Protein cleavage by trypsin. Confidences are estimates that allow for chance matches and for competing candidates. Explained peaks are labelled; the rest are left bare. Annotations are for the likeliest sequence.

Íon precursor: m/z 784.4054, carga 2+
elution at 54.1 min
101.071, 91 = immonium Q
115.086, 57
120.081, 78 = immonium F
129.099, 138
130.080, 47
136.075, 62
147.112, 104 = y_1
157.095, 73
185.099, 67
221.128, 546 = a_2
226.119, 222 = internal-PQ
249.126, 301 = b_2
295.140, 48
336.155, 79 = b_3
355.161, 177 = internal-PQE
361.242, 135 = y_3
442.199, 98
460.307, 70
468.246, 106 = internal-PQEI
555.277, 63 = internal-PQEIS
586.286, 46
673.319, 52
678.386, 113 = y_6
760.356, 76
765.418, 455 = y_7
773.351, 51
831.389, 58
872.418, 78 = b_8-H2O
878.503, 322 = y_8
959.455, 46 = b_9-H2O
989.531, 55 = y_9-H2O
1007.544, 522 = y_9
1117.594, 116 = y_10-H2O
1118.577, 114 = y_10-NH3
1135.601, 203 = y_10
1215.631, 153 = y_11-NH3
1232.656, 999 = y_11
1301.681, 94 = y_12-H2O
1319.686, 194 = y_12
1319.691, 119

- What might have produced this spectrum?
  TFSPQEISSMVLTK (confidence 0.99)

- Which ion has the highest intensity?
  m/z 1232.656: y_11, the last 11 residues (PQEISSMVLTK), charge 1+.